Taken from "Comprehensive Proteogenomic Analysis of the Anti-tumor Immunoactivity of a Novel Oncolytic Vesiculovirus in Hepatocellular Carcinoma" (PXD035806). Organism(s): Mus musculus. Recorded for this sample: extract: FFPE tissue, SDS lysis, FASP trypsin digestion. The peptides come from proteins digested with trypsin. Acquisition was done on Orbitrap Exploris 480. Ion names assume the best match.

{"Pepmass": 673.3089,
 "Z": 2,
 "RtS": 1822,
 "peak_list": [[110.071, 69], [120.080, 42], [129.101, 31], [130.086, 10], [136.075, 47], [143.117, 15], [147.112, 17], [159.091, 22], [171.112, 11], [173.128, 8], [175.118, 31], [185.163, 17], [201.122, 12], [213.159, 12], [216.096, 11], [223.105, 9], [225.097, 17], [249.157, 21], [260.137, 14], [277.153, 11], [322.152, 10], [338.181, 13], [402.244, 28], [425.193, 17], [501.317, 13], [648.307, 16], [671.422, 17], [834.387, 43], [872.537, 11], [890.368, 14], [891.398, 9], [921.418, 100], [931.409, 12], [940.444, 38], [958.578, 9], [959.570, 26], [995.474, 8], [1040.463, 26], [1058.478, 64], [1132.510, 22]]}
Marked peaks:
imm H	110.07
imm W	159.09
y1	175.12
internal HS	225.10
a2	260.14
y3	402.24
b3	425.19
y5	648.31
y6	834.39
y7	921.42
y8-H2O	1040.46
y8	1058.48
Possible identities:
- TWHSWMDNIR: 0.99
Chemical formula: C60H84N18O16S; Mass error: -0.1 ppm; Backbone bonds with an ion: 6 of 9; Source protein: Valine--tRNA ligase (Vars1, Q9Z1Q9); Residues: 707-716; Organism: Mus musculus; Precursor neutral mass: 1344.603 Da; Order taken from the database: T1-W2, M6-D7, N8-I9